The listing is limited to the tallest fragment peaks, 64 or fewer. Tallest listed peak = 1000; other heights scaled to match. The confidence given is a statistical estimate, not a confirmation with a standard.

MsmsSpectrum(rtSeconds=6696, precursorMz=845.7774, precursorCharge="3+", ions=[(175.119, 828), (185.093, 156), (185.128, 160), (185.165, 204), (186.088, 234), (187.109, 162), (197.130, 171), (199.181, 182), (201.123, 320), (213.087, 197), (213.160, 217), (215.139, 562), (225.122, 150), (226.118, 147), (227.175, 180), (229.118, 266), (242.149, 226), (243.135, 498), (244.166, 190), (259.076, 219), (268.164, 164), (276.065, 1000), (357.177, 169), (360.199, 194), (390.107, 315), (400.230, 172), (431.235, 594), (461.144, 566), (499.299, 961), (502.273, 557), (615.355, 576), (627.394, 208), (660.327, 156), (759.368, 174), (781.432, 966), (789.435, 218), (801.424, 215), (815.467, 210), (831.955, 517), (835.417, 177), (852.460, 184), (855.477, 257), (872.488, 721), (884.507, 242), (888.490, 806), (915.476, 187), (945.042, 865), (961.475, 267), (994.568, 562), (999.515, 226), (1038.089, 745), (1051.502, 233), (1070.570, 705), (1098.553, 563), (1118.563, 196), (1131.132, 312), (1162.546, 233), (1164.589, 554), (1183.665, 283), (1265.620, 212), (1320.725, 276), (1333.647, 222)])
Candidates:
1. DC[+57.0215]NASVLLTLQHLADAWKPQVR, probability 0.99
Mods: carbamidomethylation on C2 | Chemical formula: C111H179N33O33S | Intensity explained: 55% | Bond coverage: 15 of 21 | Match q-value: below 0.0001 | Observed mass: 2534.310 Da | Order not shown by the fragments: D1-C2, L10-Q11, A14-D15, A16-W17, P19-V21
Fragment annotation: 175.119 -> y1; 499.299 -> y4; 627.394 -> y5; 884.507 -> y7; 1070.570 -> y9; 1183.665 -> y10; 1320.725 -> y11; 781.432 -> y13 2+; 831.955 -> y14 2+; 888.490 -> y15 2+; 945.042 -> y16 2+; 994.568 -> y17 2+; 1038.089 -> y18 2+; 276.065 -> b2; 390.107 -> b3; 461.144 -> b4; 185.128 -> internal LA; 185.165 -> internal VL-CO; 186.088 -> internal NA; 187.109 -> internal SV; 197.130 -> internal LT-H2O; 199.181 -> internal LL-CO; 213.160 -> internal VL; 215.139 -> internal LT; 226.118 -> internal PQ; 227.175 -> internal LL; 242.149 -> internal LQ

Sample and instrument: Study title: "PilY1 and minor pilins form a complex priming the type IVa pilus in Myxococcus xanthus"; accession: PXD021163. The sample material stems from Myxococcus xanthus DK 1622. The sample: strain: DK1622 derivative. Digested with trypsin. MS/MS acquired on Q Exactive.